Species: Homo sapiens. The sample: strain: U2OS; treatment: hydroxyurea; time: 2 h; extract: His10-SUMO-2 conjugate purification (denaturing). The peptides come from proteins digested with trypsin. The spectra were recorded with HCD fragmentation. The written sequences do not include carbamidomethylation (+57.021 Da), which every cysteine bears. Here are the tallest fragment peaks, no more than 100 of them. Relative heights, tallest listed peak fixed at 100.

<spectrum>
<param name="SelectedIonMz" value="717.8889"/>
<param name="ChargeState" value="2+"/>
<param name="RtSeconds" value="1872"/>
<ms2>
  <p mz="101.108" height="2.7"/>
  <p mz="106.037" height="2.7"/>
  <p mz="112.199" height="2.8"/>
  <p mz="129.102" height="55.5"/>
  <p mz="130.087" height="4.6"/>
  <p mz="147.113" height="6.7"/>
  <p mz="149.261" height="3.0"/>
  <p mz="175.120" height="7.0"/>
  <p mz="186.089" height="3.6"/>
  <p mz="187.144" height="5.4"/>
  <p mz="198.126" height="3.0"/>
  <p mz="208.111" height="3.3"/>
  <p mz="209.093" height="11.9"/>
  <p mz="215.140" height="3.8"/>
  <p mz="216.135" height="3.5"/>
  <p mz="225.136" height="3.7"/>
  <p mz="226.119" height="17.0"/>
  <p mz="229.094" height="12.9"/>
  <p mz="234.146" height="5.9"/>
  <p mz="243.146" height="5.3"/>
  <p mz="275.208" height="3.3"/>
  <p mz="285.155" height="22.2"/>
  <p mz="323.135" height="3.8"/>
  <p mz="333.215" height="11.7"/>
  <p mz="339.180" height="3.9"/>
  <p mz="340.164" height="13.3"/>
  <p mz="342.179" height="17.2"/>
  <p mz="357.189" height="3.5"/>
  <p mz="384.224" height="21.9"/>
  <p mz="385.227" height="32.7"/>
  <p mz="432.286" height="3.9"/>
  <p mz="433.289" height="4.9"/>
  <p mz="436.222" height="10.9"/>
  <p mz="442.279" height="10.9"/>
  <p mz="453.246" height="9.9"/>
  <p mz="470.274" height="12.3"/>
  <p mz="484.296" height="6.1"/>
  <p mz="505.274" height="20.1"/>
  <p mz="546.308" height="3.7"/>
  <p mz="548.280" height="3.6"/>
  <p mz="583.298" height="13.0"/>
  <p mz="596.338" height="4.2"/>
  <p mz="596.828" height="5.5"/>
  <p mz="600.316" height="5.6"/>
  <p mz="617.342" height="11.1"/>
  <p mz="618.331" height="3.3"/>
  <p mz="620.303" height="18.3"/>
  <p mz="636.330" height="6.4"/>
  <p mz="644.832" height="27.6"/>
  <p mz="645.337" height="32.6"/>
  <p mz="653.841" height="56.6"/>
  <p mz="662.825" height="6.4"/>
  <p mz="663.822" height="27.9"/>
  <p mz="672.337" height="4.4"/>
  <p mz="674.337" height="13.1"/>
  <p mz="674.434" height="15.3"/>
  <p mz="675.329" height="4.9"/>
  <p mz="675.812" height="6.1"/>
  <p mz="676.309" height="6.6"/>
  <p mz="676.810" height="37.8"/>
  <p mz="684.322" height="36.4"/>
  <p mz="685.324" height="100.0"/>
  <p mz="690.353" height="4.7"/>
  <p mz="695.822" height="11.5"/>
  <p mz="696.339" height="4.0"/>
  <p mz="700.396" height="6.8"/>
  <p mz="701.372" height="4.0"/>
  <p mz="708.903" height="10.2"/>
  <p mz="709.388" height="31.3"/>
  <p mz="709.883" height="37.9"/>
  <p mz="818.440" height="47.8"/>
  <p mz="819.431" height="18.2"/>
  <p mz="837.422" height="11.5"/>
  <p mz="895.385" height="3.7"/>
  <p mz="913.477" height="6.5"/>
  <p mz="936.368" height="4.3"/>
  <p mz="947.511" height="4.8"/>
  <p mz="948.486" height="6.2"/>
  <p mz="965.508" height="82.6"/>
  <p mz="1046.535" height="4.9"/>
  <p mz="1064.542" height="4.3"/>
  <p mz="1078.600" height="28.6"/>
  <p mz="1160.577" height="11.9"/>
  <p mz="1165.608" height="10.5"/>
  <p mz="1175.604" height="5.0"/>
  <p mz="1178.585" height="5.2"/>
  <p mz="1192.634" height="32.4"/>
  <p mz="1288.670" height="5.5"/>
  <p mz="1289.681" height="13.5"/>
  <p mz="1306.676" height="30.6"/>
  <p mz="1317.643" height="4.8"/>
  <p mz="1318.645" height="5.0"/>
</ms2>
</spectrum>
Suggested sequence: KNNLFVVDRSDK
Match confidence: 0.99
Modified residues: none; Elemental formula: C62H103N19O20; Calculated monoisotopic mass: 1433.7627 Da; Precursor error: +0.4 ppm; Matched intensity: 47%; Cleavages seen: 8 of 11; Precursor neutral mass: 1433.763 Da; Residues whose order the peaks leave open: R9-D11
Peak labels:
101.108: a(1)
129.102: y(1)-18
130.087: y(1)-17
147.113: y(1)
225.136: b(2)-18
226.119: b(2)-17
229.094: int. NN
243.146: b(2)
339.180: b(3)-18
340.164: b(3)-17
342.179: int. NNL
357.189: b(3)
442.279: a(4)
453.246: b(4)-17
470.274: b(4)
505.274: y(4)
596.828: y(10)^2
600.316: b(5)-17
617.342: b(5)
620.303: y(5)
636.330: b(11)-17^2
644.832: b(11)^2
645.337: y(11)-17^2
653.841: y(11)^2
818.440: y(7)
913.477: b(8)-17
948.486: y(8)-17
965.508: y(8)
1078.600: y(9)
1175.604: y(10)-17
1192.634: y(10)
1288.670: b(11)
1306.676: y(11)